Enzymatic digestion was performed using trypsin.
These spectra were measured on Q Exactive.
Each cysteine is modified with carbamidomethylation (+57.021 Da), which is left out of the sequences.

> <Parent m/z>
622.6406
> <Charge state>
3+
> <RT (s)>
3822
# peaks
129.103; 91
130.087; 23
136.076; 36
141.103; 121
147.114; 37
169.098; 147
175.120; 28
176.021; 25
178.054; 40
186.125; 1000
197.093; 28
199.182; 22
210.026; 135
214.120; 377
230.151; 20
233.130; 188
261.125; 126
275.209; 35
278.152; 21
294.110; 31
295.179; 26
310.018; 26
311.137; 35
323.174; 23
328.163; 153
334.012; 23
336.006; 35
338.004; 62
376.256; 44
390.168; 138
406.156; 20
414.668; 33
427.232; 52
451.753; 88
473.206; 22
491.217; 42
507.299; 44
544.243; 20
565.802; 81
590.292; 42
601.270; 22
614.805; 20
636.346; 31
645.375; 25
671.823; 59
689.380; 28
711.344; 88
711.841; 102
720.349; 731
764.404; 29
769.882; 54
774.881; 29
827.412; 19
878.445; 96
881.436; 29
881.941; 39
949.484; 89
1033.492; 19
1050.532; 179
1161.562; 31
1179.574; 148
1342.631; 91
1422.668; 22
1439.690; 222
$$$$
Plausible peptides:
1) NVNVPYETANQEMTKK [99%]
Intensity explained: 78%
Assignments: 129.103 [y1-H2O], 130.087 [y1-NH3], 136.076 [imm(Y)], 147.114 [y1], 186.125 [a2], 197.093 [b2-NH3], 214.120 [b2], 230.151 [internal-TK], 233.130 [internal-PY-CO], 261.125 [internal-PY], 275.209 [y2], 311.137 [b3-NH3], 328.163 [b3], 376.256 [y3], 390.168 [internal-PYE], 427.232 [b4], 491.217 [internal-PYET], 507.299 [y4], 590.292 [y10++], 636.346 [y5], 671.823 [y11++], 711.344 [y12-H2O++], 711.841 [y12-NH3++], 720.349 [y12++], 764.404 [y6], 769.882 [y13++], 878.445 [y7], 949.484 [y8], 1050.532 [y9], 1161.562 [y10-H2O], 1179.574 [y10], 1342.631 [y11], 1422.668 [y12-NH3], 1439.690 [y12]